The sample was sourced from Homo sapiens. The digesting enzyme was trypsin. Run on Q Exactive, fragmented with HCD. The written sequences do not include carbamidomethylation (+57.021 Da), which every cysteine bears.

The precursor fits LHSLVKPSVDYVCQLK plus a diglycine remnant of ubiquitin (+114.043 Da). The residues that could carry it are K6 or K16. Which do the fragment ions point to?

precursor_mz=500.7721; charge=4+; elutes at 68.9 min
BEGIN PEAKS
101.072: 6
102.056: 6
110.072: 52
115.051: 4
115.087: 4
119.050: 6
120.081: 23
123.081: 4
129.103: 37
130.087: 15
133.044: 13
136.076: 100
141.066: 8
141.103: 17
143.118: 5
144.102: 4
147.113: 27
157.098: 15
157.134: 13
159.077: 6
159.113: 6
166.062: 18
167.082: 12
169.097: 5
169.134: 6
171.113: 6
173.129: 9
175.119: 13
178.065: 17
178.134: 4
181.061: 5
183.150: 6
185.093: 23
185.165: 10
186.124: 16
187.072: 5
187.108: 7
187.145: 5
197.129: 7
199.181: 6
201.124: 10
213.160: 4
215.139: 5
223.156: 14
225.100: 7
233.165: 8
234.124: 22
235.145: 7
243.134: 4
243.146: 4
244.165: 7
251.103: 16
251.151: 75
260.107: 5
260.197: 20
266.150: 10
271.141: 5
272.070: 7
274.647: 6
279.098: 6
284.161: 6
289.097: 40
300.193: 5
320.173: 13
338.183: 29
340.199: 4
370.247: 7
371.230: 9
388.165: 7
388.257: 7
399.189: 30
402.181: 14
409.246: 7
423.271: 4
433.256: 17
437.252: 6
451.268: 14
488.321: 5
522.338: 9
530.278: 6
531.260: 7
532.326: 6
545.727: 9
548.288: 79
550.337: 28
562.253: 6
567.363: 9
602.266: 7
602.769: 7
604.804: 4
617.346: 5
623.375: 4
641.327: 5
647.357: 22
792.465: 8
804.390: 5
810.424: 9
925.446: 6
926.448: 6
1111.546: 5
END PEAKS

The modified site is K6, giving LHSLVK(gg)PSVDYVCQLK. Judged by y1 at 147.113, y4 at 548.288 and y5 at 647.357, the fit is to K6 and not to K16.

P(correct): 0.99
Matched peaks: y1 (147.113) | y2 (260.197) | y3 (388.257) | y4 (548.288) | y4²⁺ (274.647) | y5 (647.357) | y6 (810.424) | y7 (925.446) | y9 (1111.546) | y10²⁺ (604.804) | b2 (251.151) | b3 (338.183) | b4 (451.268) | b5 (550.337) | y1-H2O (129.103) | y1-NH3 (130.087) | y3-H2O (370.247) | y3-NH3 (371.230) | y4-H2O (530.278) | y4-NH3 (531.260) | b3-H2O (320.173) | b4-H2O (433.256) | b5-H2O (532.326) | a2 (223.156) | a4 (423.271) | a5 (522.338) | internal PS-CO (157.098) | internal SV-CO (159.113) | internal PS-H2O (167.082) | internal SV-H2O (169.097) | internal SL-CO (173.129) | internal PS (185.093) | internal LV-CO (185.165) | internal SV (187.108) | internal SL (201.124) | internal LV (213.160) | internal HS (225.100) | internal DY-CO (251.103) | internal VC (260.107) | internal PSV-H2O (266.150) | internal DY (279.098) | internal PSV (284.161) | internal CQ (289.097) | internal SLV (300.193) | internal K(gg)P (340.199) | internal VCQ (388.165) | internal PSVD (399.189) | internal CQL (402.181) | internal HSLV (437.252) | internal PSVDY (562.253) | Imm-Q (101.072) | Imm-H (110.072) | Imm-C(cam) (133.044) | Imm-Y (136.076) | y7 iso1 (926.448)